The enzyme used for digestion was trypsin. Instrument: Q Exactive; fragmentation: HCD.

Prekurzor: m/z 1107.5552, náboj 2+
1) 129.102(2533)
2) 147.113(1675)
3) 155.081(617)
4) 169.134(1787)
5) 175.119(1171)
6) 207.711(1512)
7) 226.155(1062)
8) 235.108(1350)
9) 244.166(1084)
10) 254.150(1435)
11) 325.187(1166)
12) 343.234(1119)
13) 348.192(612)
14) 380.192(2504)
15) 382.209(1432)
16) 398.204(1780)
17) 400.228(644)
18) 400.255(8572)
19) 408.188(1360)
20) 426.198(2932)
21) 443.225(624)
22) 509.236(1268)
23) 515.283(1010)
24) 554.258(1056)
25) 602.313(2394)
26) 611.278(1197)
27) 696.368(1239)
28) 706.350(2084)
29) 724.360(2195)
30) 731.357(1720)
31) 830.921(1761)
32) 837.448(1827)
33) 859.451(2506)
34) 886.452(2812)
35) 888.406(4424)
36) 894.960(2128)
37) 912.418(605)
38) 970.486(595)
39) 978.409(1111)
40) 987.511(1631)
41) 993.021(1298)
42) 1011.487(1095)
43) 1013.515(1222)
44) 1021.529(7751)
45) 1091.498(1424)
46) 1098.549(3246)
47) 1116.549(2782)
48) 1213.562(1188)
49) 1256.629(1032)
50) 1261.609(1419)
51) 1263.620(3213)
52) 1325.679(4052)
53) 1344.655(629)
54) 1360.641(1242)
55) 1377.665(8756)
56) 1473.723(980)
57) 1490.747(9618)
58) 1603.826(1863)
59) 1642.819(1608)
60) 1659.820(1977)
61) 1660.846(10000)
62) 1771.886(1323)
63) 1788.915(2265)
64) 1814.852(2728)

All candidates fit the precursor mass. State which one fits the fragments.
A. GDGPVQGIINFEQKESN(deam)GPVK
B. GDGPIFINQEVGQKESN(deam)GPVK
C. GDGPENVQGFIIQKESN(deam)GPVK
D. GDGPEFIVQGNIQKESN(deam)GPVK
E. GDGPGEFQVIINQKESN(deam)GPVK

A - GDGPVQGIINFEQKESN(deam)GPVK. Matches among the b and y ions: 26 for A, 11 for B, 11 for C, 11 for D and 11 for E.

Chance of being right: 0.99
Marked peaks:
| m/z | ion |
|---|---|
| 129.102 | y1-H2O+ |
| 147.113 | y1+ |
| 155.081 | internal GP |
| 254.150 | internal GPV |
| 325.187 | internal PVQ |
| 343.234 | y3+ |
| 382.209 | internal GPVQ |
| 398.204 | a5+ |
| 400.255 | y4+ |
| 408.188 | b5-H2O+ |
| 426.198 | b5+ |
| 515.283 | y5+ |
| 554.258 | b6+ |
| 602.313 | y6+ |
| 611.278 | b7+ |
| 696.368 | a8+ |
| 706.350 | b8-H2O+ |
| 724.360 | b8+ |
| 731.357 | y7+ |
| 830.921 | y15++ |
| 837.448 | b9+ |
| 859.451 | y8+ |
| 886.452 | y16-NH3++ |
| 894.960 | y16++ |
| 970.486 | y9-NH3+ |
| 987.511 | y9+ |
| 993.021 | y18++ |
| 1021.529 | y19++ |
| 1098.549 | b11+ |
| 1116.549 | y10+ |
| 1263.620 | y11+ |
| 1360.641 | y12-NH3+ |
| 1377.665 | y12+ |
| 1473.723 | y13-NH3+ |
| 1490.747 | y13+ |
| 1603.826 | y14+ |
| 1660.846 | y15+ |
| 1771.886 | y16-NH3+ |
| 1788.915 | y16+ |
| 1814.852 | b17+ |